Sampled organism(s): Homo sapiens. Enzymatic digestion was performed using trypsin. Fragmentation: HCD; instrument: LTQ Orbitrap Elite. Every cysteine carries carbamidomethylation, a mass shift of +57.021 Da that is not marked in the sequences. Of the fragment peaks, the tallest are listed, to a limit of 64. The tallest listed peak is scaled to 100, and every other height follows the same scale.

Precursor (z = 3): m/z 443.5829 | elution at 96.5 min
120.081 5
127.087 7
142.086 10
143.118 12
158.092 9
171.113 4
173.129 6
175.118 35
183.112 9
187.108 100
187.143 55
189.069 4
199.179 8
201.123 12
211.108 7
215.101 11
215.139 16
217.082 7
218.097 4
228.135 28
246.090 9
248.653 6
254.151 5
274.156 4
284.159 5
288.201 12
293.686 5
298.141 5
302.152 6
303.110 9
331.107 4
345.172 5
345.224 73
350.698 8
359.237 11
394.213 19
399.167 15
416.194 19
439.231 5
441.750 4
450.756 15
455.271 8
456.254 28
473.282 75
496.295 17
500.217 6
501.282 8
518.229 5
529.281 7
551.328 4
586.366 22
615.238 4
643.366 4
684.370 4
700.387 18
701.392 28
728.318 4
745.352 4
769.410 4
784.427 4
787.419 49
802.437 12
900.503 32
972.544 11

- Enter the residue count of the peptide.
  12 amino acid residues.

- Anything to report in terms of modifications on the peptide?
  Nope.

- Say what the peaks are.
  - y1, 175.118
- y2, 288.201
- y3, 359.237
- y4, 496.295
- y4^2+, 248.653
- y5, 643.366
- y6, 700.387
- y6^2+, 350.698
- y7, 787.419
- y7^2+, 394.213
- y8, 900.503
- y8^2+, 450.756
- b2, 215.101
- y1-17, 158.092
- y7-18, 769.410
- y8-18^2+, 441.750
- b3-18, 298.141
- a2, 187.108
- immonium F, 120.081

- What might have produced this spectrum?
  {"DVTLLSGFHALR": "99%"}

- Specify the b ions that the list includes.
  b2.